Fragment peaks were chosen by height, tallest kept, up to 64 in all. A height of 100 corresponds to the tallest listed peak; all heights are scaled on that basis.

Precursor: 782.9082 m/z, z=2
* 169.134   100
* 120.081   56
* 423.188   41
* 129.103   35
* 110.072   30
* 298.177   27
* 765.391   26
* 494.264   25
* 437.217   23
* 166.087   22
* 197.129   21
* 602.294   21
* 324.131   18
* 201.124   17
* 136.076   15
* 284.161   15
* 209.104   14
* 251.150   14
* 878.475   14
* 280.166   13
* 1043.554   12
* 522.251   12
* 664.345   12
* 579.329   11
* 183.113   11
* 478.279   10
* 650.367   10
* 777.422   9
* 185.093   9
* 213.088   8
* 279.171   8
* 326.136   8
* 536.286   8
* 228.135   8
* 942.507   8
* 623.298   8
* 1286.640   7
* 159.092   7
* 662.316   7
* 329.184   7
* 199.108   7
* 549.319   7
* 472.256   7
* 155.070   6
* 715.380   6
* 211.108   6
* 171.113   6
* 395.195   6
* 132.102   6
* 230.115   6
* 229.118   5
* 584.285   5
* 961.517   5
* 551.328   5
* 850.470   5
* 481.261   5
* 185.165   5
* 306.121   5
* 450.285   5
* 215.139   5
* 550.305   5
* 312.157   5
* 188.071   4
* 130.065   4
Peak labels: 166.087 -> y1 +F | 279.171 -> y2 +L | 602.294 -> y5 +HAD | 715.380 -> y6 +L | 942.507 -> y9 +GAV | 1043.554 -> y10 +T | 211.108 -> b2 +[Gln->pyro-Glu]-QV | 326.136 -> b3 +D | 423.188 -> b4 +P | 1286.640 -> b13 | 584.285 -> y5-H2O | 662.316 -> b7-H2O | 183.113 -> a2 | 395.195 -> a4 | 228.135 -> int GAV | 230.115 -> int TGA | 280.166 -> int PVT-H2O | 298.177 -> int PVT | 312.157 -> int VDP | 324.131 -> int HAD | 329.184 -> int VTGA | 437.217 -> int LHAD | 110.072 -> H immonium | 120.081 -> F immonium
Peptide matches:
* [Gln->pyro-Glu]-QVDPVTGAVLHADLF - confident
Modifications: cyclisation to pyroglutamate on the N-terminus
Formula: C72H109N17O22
Monoisotopic mass: 1563.7933 Da
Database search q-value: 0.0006
Protein match: Large ribosomal subunit protein bL25 (rplY, A0A0K2G7Z5)
Protein positions: 82-96
Species: Nitrospira moscoviensis
Order taken from the database: Q1-V2, G7-V9, H11-D13

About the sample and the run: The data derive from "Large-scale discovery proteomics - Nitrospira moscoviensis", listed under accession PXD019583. Species of origin: Nitrospira moscoviensis. Sample conditions: strain: M-1; genome: NZ_CP011801.1; material: cells; medium: NOB mineral salts medium with nitrite; setting: membrane bioreactor, steady state; extract: membrane protein fraction (DDM solubilised). The proteins underwent chymotrypsin digestion. Note that the instrument was Q Exactive.